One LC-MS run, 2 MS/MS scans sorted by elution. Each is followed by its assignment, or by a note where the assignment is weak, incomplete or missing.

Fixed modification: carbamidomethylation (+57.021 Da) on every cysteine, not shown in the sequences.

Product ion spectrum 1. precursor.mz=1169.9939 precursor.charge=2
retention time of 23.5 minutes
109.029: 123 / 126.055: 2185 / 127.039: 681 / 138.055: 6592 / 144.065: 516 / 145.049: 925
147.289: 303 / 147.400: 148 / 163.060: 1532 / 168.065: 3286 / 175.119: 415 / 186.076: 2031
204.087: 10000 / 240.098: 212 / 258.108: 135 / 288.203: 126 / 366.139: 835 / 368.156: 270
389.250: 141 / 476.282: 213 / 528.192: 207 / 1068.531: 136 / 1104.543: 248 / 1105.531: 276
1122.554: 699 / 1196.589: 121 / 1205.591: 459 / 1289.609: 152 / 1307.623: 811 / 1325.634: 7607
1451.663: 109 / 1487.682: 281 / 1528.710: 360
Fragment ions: HexNAc fragment at 138.055 | HexNAc fragment at 144.065 | HexNAc-2H2O at 168.065 | y1 at 175.119 | HexNAc-H2O at 186.076 | HexNAc at 204.087 | b2-H2O at 240.098 | b2 at 258.108 | y2 at 288.203 | HexHexNAc at 366.139 | b3-H2O at 368.156 | y3 at 389.250 | y4 at 476.282 | Hex2HexNAc at 528.192 | Y0 at 1122.554 | Y1 at 1325.634 | Y2 at 1528.710
Best match: EQQFN[Glycan:HexNAc2Hex5]STIR - 90%
Theoretical neutral mass: 2337.9694 Da | Observed mass: 2337.973 Da | Order taken from the database: E1-Q2, Q3-N5

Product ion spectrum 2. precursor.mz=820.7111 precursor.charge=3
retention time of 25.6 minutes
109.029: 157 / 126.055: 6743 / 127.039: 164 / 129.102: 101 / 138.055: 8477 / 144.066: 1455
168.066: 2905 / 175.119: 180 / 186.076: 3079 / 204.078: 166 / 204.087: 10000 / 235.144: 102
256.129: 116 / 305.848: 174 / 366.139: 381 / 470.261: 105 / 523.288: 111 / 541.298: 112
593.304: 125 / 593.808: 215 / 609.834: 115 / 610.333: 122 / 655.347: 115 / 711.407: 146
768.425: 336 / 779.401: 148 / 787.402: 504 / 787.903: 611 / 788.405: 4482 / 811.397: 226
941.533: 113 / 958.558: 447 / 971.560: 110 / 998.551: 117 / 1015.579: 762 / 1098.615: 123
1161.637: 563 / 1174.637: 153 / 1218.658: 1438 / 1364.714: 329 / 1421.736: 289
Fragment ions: none made
Best match: none found
Observed mass: 2459.111 Da

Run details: Sample origin: Homo sapiens. Enzyme used for proteolysis: trypsin. Note that the data were acquired on Orbitrap Eclipse with HCD fragmentation.